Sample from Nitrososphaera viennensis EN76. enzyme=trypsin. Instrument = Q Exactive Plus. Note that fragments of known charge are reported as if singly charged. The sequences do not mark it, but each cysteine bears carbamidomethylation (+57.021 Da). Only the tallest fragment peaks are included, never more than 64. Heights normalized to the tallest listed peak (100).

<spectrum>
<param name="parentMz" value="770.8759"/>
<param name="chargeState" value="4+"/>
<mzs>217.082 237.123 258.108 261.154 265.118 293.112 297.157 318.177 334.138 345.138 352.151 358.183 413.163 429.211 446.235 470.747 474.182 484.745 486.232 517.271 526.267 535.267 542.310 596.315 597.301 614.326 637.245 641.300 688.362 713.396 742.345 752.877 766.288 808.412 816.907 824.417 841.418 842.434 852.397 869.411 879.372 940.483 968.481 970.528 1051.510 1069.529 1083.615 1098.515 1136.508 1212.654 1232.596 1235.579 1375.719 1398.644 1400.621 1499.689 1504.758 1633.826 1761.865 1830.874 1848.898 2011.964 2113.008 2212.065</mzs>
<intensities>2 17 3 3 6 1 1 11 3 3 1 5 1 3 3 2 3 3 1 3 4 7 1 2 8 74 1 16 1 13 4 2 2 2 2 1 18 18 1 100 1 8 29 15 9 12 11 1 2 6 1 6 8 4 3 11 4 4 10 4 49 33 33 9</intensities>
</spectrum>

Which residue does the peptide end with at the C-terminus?
The residue is lysine (K).

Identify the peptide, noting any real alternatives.
SNRPADEVVTYSEQEYELKEVPAQGNK
Assignment confidence: high, 99%
Could also be: none

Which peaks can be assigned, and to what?
m/z 869.411: b8
m/z 614.326: y6
m/z 1848.898: y16
m/z 2113.008: y18
m/z 2011.964: y17
m/z 968.481: b9
m/z 841.418: a8
m/z 842.434: y8
m/z 237.123: int(TY-CO)
m/z 641.300: b6
m/z 970.528: y9
m/z 713.396: y7
m/z 1069.529: b10
m/z 318.177: y3
m/z 1083.615: y10
m/z 1761.865: y15
m/z 2212.065: y19
m/z 1051.510: b10-H2O
m/z 940.483: a9
m/z 1375.719: y12
m/z 597.301: y6-NH3
m/z 535.267: b10++
m/z 1212.654: y11
m/z 265.118: int(TY)
m/z 358.183: b3
m/z 1830.874: y16-H2O
m/z 526.267: b5
m/z 1504.758: y13
m/z 474.182: int(SEQE)
m/z 484.745: b9++
m/z 517.271: y5
m/z 446.235: y4
m/z 429.211: y4-NH3
m/z 261.154: y2
m/z 334.138: int(TYS-H2O)
m/z 258.108: int(EQ)
m/z 345.138: int(SEQ)
m/z 217.082: int(SE)
m/z 816.907: y14++
m/z 752.877: y13++
m/z 688.362: y12++
m/z 824.417: y8-H2O
m/z 293.112: int(EY)
m/z 352.151: int(TYS)
m/z 1232.596: b11
m/z 297.157: int(PAQ)
m/z 413.163: int(PADE)
m/z 542.310: y10++